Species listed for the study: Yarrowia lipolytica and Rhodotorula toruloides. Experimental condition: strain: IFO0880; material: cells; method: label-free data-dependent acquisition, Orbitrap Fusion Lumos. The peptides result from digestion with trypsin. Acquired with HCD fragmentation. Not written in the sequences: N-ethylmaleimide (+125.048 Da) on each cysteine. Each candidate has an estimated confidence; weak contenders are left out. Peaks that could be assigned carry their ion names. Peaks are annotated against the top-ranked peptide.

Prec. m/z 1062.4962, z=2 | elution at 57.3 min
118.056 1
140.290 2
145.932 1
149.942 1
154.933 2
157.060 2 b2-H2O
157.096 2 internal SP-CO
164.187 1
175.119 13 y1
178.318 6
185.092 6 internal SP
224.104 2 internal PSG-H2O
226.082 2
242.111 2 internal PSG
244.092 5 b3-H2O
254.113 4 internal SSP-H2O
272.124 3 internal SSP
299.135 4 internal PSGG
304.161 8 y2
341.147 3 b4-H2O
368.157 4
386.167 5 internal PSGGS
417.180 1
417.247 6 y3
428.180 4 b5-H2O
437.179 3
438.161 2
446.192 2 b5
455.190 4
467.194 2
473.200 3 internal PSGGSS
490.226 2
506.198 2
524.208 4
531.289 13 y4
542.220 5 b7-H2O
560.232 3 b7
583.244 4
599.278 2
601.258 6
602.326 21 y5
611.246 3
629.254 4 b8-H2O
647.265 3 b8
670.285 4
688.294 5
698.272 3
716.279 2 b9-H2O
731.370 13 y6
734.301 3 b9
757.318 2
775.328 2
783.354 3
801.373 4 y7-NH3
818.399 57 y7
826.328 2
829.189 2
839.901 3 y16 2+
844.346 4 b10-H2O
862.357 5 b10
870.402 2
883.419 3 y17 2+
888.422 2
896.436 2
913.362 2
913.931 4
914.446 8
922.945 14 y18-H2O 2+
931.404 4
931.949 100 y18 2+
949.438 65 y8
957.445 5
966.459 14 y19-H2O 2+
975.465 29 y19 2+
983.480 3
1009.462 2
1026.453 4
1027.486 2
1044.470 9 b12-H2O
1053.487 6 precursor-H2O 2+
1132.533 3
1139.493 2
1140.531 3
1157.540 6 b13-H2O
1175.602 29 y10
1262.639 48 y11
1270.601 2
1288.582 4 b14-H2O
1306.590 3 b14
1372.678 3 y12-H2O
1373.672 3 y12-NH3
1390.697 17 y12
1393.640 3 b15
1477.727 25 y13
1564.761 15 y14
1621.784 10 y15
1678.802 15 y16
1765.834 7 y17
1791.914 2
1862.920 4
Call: SSSPSGGSSQSLLMSEANLER - very strong, 99%
Formula: C84H142N26O36S
Calculated monoisotopic mass: 2122.9801 Da
Error: -1.0 ppm
Source protein: ABC1 family-domain containing protein (AAT19DRAFT_10633, A0A2S9ZZD9)
Protein positions: 21-41
Taxon: Rhodotorula toruloides
Measured neutral mass: 2122.978 Da